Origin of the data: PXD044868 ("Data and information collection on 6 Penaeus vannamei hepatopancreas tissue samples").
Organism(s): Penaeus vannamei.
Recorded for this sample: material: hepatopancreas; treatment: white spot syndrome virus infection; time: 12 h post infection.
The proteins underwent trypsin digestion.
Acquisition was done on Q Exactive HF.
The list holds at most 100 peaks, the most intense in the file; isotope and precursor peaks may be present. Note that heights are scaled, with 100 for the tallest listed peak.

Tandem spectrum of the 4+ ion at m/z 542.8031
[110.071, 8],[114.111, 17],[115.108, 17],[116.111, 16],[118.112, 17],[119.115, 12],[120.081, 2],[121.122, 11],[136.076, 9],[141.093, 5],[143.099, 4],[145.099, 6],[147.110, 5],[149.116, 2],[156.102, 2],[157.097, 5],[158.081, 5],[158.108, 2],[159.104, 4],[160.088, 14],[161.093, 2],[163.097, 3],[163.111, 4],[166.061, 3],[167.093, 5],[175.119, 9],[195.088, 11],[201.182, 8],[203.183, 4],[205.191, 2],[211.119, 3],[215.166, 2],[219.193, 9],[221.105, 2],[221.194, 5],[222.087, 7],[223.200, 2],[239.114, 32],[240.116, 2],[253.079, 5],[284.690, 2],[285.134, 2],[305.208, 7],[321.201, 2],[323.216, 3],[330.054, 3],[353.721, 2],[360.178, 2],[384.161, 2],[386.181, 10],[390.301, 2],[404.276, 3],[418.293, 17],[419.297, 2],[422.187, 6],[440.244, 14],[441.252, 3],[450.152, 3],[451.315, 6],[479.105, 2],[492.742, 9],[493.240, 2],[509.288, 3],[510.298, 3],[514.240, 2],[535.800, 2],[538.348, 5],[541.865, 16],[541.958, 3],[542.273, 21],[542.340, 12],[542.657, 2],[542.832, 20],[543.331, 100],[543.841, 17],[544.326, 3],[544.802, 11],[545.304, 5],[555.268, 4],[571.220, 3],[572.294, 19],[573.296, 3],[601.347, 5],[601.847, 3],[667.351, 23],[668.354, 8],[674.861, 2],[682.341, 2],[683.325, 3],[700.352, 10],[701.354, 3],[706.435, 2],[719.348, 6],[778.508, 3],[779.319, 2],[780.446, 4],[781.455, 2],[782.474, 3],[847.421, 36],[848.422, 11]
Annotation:
y1 451.315
y2 538.348
y4 706.435
y4²⁺ 353.721
b7²⁺ 509.288
b8²⁺ 544.802
b9²⁺ 601.347
b10²⁺ 674.861
b8-H2O²⁺ 535.800
reporter 114.111
reporter 115.108
reporter 116.111
reporter 118.112
reporter 119.115
reporter 121.122
b8²⁺ 13C 545.304
b9²⁺ 13C 601.847
Candidates:
1) [iTRAQ8plex]-RPISGDSAIM[Oxidation]NPASK[iTRAQ8plex], probable
Elemental formula: C78[13C]14H158N26[15N]2O29S; Precursor error: -2.2 ppm; Share of listed intensity explained: 18%; Protein match: Clathrin heavy chain (A0A1B1LJC9); Protein positions: 64-78; Taxon: Penaeus vannamei